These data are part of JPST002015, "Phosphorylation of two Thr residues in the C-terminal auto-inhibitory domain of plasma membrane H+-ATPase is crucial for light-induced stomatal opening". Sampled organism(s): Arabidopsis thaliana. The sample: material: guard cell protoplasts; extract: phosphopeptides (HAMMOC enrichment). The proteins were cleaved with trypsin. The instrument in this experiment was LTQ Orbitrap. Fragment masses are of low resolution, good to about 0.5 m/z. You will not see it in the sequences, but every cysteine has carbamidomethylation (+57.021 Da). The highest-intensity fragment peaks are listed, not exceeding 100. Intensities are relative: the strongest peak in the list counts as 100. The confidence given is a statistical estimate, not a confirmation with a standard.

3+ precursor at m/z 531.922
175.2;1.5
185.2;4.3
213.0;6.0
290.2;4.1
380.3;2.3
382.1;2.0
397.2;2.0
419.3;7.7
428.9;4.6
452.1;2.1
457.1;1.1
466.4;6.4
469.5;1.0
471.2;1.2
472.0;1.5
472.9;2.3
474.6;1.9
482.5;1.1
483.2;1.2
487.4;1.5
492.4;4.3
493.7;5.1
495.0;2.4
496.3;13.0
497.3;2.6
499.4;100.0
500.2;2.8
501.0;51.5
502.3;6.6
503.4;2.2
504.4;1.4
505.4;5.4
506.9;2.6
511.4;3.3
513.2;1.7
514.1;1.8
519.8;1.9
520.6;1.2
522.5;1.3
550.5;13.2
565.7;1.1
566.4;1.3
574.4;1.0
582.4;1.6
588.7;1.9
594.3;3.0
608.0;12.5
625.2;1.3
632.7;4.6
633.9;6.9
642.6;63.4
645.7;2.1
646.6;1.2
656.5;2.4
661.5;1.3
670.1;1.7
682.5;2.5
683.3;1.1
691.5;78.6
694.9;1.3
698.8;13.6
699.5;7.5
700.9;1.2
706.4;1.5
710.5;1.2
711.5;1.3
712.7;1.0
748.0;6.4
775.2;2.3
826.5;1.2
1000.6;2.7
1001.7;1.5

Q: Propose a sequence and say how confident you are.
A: {"VLS[Phospho]DVPKENIEDR": 0.99}

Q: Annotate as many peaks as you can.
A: a2 185.2, y2 290.2, b3 380.3, y3 419.3, b5-H3PO4 496.3, b5-H3PO4 13C 497.3, precursor-H3PO4+++ 499.4, y8++ 501.0, y9++ 550.5, b5 594.3, y10++ 608.0, y11-H3PO4++ 642.6, y11++ 691.5, y12-H3PO4++ 698.8, y12++ 748.0, y8 1000.6, y8 13C 1001.7

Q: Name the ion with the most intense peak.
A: At m/z 499.4: precursor-H3PO4+++, corresponding to the whole peptide after loss of phosphoric acid.

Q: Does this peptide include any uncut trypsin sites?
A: missed=1; after K7.

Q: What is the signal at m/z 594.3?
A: m/z 594.3 is identified as b5, representing the first 5 residues (VLSDV), charge 1+.